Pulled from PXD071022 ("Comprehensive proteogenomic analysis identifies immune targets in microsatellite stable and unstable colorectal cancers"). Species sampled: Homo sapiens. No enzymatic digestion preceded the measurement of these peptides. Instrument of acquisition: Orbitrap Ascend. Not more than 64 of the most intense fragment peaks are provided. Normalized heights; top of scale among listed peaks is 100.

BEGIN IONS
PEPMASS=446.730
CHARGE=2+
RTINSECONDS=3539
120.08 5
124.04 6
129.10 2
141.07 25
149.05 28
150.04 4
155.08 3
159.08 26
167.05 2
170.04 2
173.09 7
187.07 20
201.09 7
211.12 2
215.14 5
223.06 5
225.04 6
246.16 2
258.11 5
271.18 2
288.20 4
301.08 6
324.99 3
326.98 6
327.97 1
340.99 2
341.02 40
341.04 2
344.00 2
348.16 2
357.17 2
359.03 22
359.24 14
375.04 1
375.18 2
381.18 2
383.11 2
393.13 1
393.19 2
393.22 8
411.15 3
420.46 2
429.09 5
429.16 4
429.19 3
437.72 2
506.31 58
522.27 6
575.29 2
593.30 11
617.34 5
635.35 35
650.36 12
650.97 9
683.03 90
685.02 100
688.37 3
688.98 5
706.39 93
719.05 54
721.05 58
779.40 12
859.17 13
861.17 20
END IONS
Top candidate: GEAEFARI
Est. probability: 0.99
Also possible: none found
Formula: C39H61N11O13 | Theoretical neutral mass: 891.4450 Da | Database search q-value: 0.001 | Neutral mass: 891.445 Da
Peak annotations: 706.39 y6 | 506.31 y4 | 635.35 y5 | 159.08 a2 | 187.07 b2 | 359.24 y3 | 258.11 b3 | 120.08 imm F | 617.34 y5-18 | 288.20 y2 | 437.72 p-18^2 | 348.16 internal AEF | 271.18 y2-17 | 381.18 b7^2